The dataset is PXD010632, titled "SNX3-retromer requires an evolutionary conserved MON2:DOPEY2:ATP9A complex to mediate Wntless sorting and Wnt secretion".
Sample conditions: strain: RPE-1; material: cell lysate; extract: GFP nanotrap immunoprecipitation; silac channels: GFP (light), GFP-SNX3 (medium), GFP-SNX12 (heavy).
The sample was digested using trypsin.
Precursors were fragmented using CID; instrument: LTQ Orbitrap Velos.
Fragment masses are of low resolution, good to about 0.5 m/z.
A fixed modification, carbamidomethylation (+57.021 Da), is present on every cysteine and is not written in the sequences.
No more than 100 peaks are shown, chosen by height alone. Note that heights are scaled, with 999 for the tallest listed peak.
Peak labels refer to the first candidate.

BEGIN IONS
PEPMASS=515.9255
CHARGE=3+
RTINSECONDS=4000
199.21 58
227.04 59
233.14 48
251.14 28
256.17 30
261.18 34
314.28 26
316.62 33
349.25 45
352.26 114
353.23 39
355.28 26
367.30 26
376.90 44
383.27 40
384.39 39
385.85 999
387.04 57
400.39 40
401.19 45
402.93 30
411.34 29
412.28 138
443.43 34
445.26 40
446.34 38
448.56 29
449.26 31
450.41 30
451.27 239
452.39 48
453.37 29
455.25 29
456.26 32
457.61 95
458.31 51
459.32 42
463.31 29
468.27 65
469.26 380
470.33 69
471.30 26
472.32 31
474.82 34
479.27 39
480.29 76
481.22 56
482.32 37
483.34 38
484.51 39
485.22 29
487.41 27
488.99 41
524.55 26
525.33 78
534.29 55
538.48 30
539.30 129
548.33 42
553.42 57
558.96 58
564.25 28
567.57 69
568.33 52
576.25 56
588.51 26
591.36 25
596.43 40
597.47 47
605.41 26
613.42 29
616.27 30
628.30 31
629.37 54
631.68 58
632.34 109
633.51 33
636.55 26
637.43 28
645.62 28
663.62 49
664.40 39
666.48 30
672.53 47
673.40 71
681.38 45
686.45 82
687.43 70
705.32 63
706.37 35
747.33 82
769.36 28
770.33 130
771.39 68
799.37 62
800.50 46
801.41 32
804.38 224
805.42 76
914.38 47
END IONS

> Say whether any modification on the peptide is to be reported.
Yes, the following: a heavy SILAC label on R2 and a heavy SILAC label on R14.

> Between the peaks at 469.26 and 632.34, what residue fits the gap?
The gap equals 163.08 and corresponds to tyrosine (Y), which has a residue mass of 163.06.

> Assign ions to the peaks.
256.17 y2 +AR(+10.01), 355.28 y3 +V, 412.28 y4 +G, 469.26 y5 +G, 632.34 y6 +Y, 747.33 y7 +D, 314.28 b2 +FR(+10.01), 629.37 b5 +GEE, 686.45 b6 +G, 799.37 b7 +L, 914.38 b8 +D, 457.61 b8^2+, 539.30 b9^2+ +Y, 451.27 y5-18, 452.39 y5-18 M+1, 470.33 y5 M+1, 633.51 y6 M+1

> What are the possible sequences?
FR(+10.01)GEEGLDYGGVAR(+10.01) (prob. 99%)

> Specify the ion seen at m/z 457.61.
The annotation at m/z 457.61 is b8^2+, which stands for the first 8 residues (FRGEEGLD), charge 2+.

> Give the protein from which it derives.
E3 ubiquitin-protein ligase SMURF1 (SMURF1, Q9HCE7), residues 432 to 445 (shared; other genes: 1).

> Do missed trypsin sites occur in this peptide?
It has none.

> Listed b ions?
b2, b5, b6, b7, b8 and b9.